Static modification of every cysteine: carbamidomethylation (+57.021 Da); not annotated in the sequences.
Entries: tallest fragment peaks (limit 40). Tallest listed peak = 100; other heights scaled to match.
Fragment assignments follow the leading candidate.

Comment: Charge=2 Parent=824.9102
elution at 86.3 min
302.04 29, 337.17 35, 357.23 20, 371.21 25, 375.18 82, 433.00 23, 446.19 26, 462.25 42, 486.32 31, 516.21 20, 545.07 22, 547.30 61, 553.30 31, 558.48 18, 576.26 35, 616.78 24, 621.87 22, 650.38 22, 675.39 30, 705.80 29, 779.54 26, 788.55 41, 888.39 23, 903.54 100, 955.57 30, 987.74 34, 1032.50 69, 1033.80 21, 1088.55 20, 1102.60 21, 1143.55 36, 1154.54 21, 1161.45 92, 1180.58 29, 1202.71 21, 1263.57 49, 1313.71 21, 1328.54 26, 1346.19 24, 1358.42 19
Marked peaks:
375.18	y3+
446.19	y4+
547.30	y5+
675.39	y6+
788.55	y7+
903.54	y8+
1032.50	y9+
1161.45	y10+
1102.60	b10+
357.23	y3-H2O+
1328.54	b13-NH3+
Peptide call: ITATTEEDLQTAAER 99%
Modified residues: none; Precursor mass error: +6.5 ppm; Explained intensity: 42%; Bonds covered: 8 of 14; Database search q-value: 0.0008; Protein: Branchpoint-bridging protein (CGC20_19440, A0A3Q8IJ64); Observed mass: 1647.806 Da; Order taken from the database: I1-T5, A13-R15

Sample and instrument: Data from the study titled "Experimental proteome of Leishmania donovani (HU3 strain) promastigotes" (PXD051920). The sample was taken from Leishmania donovani. Sample details: strain: HU3; material: promastigote cells; time: mid-logarithmic growth phase; medium: RPMI with 10% fetal bovine serum and hemin. Digestion was done with trypsin. Instrument = LTQ Orbitrap Velos. MS2 resolution: low (0.5 m/z tolerance).